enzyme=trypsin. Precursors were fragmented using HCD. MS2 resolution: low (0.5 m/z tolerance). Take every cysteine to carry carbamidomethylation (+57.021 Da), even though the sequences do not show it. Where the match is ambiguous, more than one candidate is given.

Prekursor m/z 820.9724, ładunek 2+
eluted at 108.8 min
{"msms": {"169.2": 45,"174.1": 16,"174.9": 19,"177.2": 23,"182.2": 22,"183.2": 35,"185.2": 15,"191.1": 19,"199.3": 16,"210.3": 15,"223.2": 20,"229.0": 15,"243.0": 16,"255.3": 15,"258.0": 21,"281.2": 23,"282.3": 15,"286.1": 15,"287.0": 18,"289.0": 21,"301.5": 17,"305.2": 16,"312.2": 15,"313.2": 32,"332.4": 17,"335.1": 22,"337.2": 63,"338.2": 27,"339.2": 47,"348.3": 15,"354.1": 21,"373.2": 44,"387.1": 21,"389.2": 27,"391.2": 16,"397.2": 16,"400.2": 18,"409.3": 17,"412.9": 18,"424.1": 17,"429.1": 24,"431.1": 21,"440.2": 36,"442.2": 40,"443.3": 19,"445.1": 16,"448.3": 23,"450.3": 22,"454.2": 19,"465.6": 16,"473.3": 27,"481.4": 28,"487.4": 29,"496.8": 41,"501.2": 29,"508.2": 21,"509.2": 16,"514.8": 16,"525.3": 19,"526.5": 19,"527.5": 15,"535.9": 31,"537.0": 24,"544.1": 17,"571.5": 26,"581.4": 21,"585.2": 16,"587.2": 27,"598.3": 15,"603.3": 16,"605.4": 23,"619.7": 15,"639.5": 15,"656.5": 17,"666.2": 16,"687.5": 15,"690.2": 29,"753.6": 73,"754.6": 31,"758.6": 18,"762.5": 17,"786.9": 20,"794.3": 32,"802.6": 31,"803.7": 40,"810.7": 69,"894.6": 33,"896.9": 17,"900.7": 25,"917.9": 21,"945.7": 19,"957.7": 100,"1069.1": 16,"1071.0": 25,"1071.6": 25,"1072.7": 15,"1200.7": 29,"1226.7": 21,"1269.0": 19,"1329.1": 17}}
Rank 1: LAQEEIFGPVVAVLR
Conf.: very strong, 99%
Error: +0.3 ppm
Explained intensity: 20%
Bonds covered: 7 of 14
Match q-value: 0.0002
Taxon: Deinococcus radiodurans
Precursor neutral mass: 1639.930 Da
Ions assigned: 753.6 [y7], 810.7 [y8 +G], 957.7 [y9 +F], 1071.0 [y10 +I], 535.9 [y10^2+], 185.2 [b2 +LA], 313.2 [b3 +Q], 442.2 [b4 +E], 571.5 [b5 +E], 440.2 [y4-H2O], 656.5 [y6 or a6], 754.6 [y7 M+1]